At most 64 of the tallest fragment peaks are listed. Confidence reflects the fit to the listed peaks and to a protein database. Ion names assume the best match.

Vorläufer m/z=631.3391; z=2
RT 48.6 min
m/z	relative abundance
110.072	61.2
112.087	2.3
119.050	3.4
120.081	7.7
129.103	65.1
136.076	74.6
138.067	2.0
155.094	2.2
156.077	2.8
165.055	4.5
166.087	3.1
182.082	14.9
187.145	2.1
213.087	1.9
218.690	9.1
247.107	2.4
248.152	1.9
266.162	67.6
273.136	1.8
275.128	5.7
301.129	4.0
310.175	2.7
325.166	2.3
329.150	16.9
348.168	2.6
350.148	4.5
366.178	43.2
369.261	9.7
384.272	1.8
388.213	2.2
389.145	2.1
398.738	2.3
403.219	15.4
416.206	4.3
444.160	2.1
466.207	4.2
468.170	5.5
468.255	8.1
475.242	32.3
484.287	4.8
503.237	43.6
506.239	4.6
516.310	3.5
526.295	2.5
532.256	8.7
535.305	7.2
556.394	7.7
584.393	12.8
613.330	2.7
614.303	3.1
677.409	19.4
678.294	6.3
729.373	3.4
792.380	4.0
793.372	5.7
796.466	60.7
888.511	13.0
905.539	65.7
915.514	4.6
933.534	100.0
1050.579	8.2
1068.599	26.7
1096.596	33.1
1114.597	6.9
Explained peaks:
y1+: 166.087
y2+: 329.150
y3+: 466.207
y5+: 678.294
b3+: 384.272
b5+: 584.393
b7+: 796.466
b7++: 398.738
b8+: 933.534
b9+: 1096.596
b8-H2O+: 915.514
a5+: 556.394
a8+: 905.539
a9+: 1068.599
int PD: 213.087
int HY-CO: 273.136
int HY: 301.129
int PDH: 350.148
immonium H: 110.072
immonium R-NH3: 112.087
immonium F: 120.081
immonium Y: 136.076
Proposed sequence: KVRSIPDHYF
Match confidence: high, 99%
Chemical formula: C59H88N16O15; Theoretical neutral mass: 1260.6615 Da; Precursor error: +1.7 ppm; Matched intensity: 52%; Bonds covered: 5 of 9; Order taken from the database: K1-R3, S4-I5, P6-D7

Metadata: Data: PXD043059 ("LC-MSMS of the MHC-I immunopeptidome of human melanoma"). Source species: Homo sapiens. Sample details: extract: MHC class I immunoprecipitated peptides. The peptides were measured without protease digestion. For these measurements the instrument was orbitrap.